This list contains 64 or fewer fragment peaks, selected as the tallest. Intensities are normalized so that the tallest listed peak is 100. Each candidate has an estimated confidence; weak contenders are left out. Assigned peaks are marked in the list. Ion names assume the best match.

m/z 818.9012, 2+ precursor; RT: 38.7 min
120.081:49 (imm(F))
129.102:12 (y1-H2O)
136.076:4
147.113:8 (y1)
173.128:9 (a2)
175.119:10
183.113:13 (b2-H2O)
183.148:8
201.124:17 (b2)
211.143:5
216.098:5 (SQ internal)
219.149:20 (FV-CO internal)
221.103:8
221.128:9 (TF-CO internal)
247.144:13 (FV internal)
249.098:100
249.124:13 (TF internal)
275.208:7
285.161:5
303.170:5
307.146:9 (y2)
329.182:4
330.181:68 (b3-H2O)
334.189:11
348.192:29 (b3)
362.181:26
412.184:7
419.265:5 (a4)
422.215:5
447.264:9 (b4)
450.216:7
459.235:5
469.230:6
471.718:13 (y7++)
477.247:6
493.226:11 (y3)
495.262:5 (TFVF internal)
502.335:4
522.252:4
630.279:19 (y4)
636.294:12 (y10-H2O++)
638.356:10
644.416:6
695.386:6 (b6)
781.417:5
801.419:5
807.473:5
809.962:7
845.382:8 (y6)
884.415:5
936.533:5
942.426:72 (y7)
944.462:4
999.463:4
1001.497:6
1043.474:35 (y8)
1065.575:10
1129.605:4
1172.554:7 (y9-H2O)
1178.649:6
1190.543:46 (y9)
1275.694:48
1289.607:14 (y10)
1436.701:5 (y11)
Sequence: VTFVFTPSQHWC[Carbamidomethyl]K (0.99)
PTMs: carbamidomethylation on C12 | Elemental formula: C77H109N19O19S | Calculated monoisotopic mass: 1635.7868 Da | Explained intensity: 59% | Backbone bonds with an ion: 10 of 12 | Observed mass: 1635.788 Da

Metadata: Sample conditions: run type: standard. The experiment used HCD for fragmentation. These are synthetic peptides, not a digest.